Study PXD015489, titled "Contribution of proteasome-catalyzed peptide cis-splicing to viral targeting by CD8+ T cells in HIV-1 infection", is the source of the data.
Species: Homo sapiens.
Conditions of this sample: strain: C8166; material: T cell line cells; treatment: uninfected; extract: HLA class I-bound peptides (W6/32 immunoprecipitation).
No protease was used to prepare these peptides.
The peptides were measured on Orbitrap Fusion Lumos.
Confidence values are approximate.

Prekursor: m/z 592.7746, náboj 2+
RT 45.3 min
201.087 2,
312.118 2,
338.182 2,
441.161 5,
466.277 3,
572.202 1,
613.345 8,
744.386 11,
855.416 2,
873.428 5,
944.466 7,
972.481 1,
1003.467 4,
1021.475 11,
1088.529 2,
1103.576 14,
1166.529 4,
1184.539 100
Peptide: [-17.0265]-QEAEMFKRY - 0.99
Mods: cyclisation to pyroglutamate on the N-terminus; Molecular formula: C53H77N13O16S; Calculated mass: 1183.5332 Da; Precursor mass error: +1.2 ppm; Protein: Jouberin (AHI1, Q8N157); Residues: 925-933; Observed mass: 1183.535 Da; Residues the ladder does not order: Q1-E2
Assigned peaks: prec 1184.539, y(5) 744.386, y(4) 613.345, y(7) 944.466, b(4) 441.161, y(6) 873.428, b(8) 1003.467, y(3) 466.277, y(2) 338.182, y(6)-H2O 855.416, b(3) 312.118, b(5) 572.202